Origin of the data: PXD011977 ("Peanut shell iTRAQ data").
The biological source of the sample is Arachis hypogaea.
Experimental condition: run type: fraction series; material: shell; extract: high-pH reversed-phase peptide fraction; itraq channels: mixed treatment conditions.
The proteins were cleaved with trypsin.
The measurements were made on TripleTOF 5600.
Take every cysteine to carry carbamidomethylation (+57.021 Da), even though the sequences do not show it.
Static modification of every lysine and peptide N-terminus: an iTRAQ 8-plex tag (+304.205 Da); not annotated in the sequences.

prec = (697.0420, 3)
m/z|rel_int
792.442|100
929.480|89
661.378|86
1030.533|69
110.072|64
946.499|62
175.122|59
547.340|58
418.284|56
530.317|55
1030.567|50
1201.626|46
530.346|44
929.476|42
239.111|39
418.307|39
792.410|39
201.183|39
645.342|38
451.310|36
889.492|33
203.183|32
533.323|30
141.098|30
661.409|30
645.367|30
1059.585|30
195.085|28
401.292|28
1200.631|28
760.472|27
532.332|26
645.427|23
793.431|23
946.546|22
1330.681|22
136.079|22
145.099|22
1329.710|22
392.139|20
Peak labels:
m/z 110.072: imm. H
m/z 175.122: y1
m/z 239.111: int. TH
m/z 401.292: y3
m/z 547.340: b2
m/z 645.367: y5
m/z 661.378: b3
m/z 792.410: y6
m/z 889.492: b5
m/z 929.480: y7
m/z 946.499: b6
m/z 1030.533: y8
m/z 1059.585: b7
m/z 1200.631: y10
Peptide: IENVEGLTHFDEILR
Match confidence: 99%
Chemical formula: C86[13C]7H149N24[15N]O29
Error: -5.6 ppm
Matched intensity: 44%
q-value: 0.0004
Species: Arachis hypogaea
Order not fixed by the main ion series: I1-E2, V4-E5, D11-E12